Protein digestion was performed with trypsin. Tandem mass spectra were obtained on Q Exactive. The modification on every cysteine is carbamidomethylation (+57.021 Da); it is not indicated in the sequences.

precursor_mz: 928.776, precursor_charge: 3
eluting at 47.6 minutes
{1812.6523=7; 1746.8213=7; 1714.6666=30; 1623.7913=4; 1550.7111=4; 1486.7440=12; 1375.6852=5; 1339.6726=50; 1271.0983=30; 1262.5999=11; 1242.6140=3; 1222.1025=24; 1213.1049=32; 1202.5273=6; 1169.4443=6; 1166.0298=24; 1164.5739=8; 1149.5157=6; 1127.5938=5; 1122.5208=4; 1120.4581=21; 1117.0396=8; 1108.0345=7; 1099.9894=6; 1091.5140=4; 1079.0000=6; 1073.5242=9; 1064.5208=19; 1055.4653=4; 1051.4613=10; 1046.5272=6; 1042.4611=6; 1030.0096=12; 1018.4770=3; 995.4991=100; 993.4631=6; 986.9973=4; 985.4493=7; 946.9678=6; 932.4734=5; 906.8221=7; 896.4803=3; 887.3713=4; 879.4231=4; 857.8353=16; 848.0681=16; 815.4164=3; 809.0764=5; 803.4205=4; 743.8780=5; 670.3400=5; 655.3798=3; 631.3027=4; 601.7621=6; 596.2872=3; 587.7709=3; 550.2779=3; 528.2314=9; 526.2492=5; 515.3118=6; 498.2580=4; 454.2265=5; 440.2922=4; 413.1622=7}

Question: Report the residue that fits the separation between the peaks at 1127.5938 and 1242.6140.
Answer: The distance between the peaks is 115.0202, which fits the residue mass of aspartate (D), 115.0269.

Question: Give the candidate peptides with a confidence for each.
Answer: GSVPLSSS[+79.9663]PPATHFPDETEITNPVPK
Estimated confidence: 0.99
Close rivals: n/a

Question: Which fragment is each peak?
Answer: y18^2 (995.4991), y12 (1339.6726), b24^2 (1271.0983), y21^2 (1166.0298), b24-H3PO4^2 (1222.1025), y19-H3PO4^2 (1030.0096), y13 (1486.7440), y23-NH3^2 (1262.5999), y20-H3PO4^2 (1073.5242), y21-H3PO4^2 (1117.0396), b11-H2O (1042.4611), y19^2 (1079.0000), y17^2 (946.9678), y10 (1127.5938), y12^2 (670.3400), y13^2 (743.8780), y4 (440.2922), y20^2 (1122.5208), y18-NH3^2 (986.9973), y14 (1623.7913), y11 (1242.6140), y6 (655.3798)

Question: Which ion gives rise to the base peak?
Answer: The signal at m/z 995.4991 corresponds to y18^2, namely the last 18 residues (PPATHFPDETEITNPVPK), charge 2+.

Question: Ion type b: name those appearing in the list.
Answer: b24.

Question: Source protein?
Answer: DNA topoisomerase 2-alpha (TOP2A, P11388), residues 1386 to 1411.